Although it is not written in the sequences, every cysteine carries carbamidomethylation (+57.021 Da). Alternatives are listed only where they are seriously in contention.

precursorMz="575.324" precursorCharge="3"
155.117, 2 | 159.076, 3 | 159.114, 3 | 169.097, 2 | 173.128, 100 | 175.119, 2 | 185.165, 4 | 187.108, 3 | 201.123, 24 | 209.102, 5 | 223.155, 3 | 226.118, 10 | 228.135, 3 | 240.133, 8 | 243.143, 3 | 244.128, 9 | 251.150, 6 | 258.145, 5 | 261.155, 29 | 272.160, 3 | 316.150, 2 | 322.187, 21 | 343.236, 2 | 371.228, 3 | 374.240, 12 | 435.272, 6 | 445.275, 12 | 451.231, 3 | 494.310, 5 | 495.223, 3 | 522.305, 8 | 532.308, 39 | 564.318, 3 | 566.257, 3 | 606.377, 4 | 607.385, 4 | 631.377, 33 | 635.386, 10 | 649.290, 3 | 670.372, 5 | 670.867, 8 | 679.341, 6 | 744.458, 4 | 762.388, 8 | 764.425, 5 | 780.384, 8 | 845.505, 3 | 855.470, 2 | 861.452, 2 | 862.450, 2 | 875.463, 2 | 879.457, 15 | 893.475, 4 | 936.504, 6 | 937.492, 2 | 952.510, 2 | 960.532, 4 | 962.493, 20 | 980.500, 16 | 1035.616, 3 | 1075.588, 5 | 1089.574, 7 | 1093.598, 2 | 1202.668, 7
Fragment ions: y2 +NK 261.155, y3 +L 374.240, y4 +A 445.275, y5 +S 532.308, y6 +V 631.377, y7 +I 744.458, y8 +T 845.505, y9 +N[+0.9840] 960.532, y10 +E 1089.574, y11 +L 1202.668, y12++ +H 670.372, b2 +TV 201.123, b5 +LAH 522.305, b6 +L 635.386, b7 +E 764.425, b8 +N[+0.9840] 879.457, b9 +T 980.500, b10 +I 1093.598, y2-H2O 243.143, y2-NH3 244.128, y5-NH3++ 258.145, b8-H2O 861.452, b9-H2O 962.493, b10-H2O 1075.588, a2 173.128, a5 494.310, a9 952.510, int(SA) 159.076, int(VS-CO) 159.114, int(VS-H2O) 169.097, int(VS) 187.108, int(AH) 209.102, int(HL-CO) 223.155, int(LN) 228.135, int(HL) 251.150, int(SAL) 272.160, int(LAH) 322.187, int(IVSA) 371.228, int(LAHL) 435.272, int(AHLE) 451.231, b8-H2O M+1 862.450
Top hit: TVLAHLEN[+0.9840]TIVSALNK (very strong)
Chemical formula: C76H130N20O25 | Explained intensity: 82% | Bonds covered: 12 of 15 | Protein's organism: Cupriavidus metallidurans | Precursor neutral mass: 1722.950 Da

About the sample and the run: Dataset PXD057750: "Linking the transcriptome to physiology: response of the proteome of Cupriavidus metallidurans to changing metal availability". The biological source of the sample is Cupriavidus metallidurans CH34. Sample details: medium: Tris-buffered mineral salt medium with sodium gluconate. Proteolytic enzyme: trypsin. Data were collected with HCD fragmentation on Orbitrap Exploris 480.